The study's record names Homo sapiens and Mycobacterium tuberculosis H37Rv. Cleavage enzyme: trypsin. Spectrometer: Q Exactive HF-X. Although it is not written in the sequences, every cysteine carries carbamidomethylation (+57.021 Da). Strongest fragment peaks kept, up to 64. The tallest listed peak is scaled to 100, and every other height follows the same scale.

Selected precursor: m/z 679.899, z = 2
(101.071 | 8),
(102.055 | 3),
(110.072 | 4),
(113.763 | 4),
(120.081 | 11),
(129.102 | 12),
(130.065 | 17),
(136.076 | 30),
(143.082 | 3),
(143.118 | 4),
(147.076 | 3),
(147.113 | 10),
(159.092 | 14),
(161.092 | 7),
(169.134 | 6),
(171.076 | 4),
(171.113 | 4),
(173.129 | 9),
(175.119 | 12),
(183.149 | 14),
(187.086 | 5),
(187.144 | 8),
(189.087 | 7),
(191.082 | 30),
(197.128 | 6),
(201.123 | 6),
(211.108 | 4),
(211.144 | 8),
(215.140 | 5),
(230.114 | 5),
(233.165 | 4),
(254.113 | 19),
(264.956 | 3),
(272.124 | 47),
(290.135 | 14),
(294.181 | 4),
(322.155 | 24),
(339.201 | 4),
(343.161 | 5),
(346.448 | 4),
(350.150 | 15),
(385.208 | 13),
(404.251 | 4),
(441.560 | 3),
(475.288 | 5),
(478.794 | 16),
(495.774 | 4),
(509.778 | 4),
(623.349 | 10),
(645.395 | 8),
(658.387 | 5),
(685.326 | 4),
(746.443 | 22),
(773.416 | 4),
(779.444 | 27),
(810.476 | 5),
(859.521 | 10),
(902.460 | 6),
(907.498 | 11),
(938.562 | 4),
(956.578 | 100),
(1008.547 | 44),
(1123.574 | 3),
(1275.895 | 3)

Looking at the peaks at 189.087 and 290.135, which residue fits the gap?
Observed difference: 101.048. Matching residue: threonine (T). Residue mass: 101.048.

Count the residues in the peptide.
It has 14 residues.

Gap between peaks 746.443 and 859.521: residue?
It works out to 113.078, which fits leucine or isoleucine (L/I) (residue mass 113.084).

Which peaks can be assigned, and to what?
[(147.113, "y1 +K"), (404.251, "y4 +TGV"), (475.288, "y5 +A"), (645.395, "y7 +GL"), (746.443, "y8 +T"), (859.521, "y9 +I"), (956.578, "y10 +P"), (478.794, "y10++"), (189.087, "b2 +TS"), (290.135, "b3 +T"), (129.102, "y1-H2O"), (938.562, "y10-H2O"), (171.076, "b2-H2O"), (272.124, "b3-H2O"), (385.208, "b4-H2O"), (161.092, "a2"), (230.114, "internal ATG")]

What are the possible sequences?
- TSTLPITGLATGVK, 0.99

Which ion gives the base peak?
At m/z 956.578: y10, corresponding to the last 10 residues (PITGLATGVK), charge 1+.

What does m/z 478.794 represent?
Peak at m/z 478.794, assigned y10++: the last 10 residues (PITGLATGVK), charge 2+.